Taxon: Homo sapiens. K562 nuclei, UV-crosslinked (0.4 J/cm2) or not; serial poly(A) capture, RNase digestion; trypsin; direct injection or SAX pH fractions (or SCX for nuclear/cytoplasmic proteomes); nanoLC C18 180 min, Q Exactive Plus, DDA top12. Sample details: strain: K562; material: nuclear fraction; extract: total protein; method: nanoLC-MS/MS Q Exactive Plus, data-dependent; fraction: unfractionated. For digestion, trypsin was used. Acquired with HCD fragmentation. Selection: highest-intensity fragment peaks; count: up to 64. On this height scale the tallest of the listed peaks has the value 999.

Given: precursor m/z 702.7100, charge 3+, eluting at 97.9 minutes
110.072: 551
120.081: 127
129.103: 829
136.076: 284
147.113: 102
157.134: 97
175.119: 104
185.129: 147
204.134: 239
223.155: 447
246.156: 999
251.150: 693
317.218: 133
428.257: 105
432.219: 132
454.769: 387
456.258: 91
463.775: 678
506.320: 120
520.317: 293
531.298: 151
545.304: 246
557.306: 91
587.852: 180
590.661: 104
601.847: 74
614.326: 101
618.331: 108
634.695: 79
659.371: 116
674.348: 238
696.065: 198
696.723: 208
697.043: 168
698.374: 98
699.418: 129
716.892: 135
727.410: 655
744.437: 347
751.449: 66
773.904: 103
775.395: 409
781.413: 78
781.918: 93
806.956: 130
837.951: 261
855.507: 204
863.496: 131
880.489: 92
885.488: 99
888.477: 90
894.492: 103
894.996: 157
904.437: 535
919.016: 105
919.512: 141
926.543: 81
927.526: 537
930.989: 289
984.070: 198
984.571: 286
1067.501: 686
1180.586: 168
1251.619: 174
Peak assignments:
| m/z | ion |
|---|---|
| 136.076 | immonium Y |
| 157.134 | int. AL-CO |
| 175.119 | y1 |
| 185.129 | int. AL |
| 246.156 | y2 |
| 428.257 | b8^2+ |
| 432.219 | y4 |
| 454.769 | b9-H2O^2+ |
| 456.258 | b4 |
| 463.775 | b9^2+ |
| 520.317 | b10^2+ |
| 545.304 | y5 |
| 557.306 | b5 |
| 601.847 | b11^2+ |
| 614.326 | b6 |
| 674.348 | y6 |
| 699.418 | a7 |
| 716.892 | b13^2+ |
| 727.410 | b7 |
| 775.395 | y7 |
| 781.413 | b14^2+ |
| 781.918 | b14^2+ isotope |
| 837.951 | b15^2+ |
| 855.507 | b8 |
| 904.437 | y8 |
| 926.543 | b9 |
| 930.989 | b17^2+ |
| 1067.501 | y9 |
| 1180.586 | y10 |
| 1251.619 | y11 |
Sequence: GRELTGLKALYETELADAR - 99%
Modifications: none
Chemical formula: C91H152N26O31
Theoretical neutral mass: 2105.1117 Da
Error: -1.7 ppm
Share of listed intensity explained: 52%
Protein match: Lamin-B1 (LMNB1, P20700)
Residues: 72-90
Observed mass: 2105.108 Da
Residues the ladder does not order: G1-L4, A16-D17